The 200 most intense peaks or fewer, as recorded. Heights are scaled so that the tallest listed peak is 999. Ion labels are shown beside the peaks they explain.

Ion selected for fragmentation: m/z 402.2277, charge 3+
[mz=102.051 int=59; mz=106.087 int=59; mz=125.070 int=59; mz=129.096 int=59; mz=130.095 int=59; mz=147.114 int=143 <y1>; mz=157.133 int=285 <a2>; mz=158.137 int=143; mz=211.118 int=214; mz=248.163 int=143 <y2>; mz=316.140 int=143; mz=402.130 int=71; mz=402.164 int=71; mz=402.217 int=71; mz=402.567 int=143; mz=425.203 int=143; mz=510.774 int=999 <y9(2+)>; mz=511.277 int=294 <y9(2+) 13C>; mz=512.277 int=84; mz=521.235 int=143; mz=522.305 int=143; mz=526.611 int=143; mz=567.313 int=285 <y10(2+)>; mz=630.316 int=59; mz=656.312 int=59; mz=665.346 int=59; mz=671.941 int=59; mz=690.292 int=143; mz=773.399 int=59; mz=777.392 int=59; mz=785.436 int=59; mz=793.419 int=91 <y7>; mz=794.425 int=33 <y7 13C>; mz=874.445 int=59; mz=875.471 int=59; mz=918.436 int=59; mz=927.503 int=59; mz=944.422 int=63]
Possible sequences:
1) ALARPPSYTTK	98%
Formula: C54H89N15O16 | Theoretical neutral mass: 1203.6612 Da | Error: +0.1 ppm | Matched intensity: 46% | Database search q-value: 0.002 | Observed mass: 1203.661 Da | Order not fixed by the main ion series: A3-R4, P5-T9

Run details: Biological source: Cicer arietinum. Protein digestion was performed with trypsin. Source instrument: TripleTOF 6600.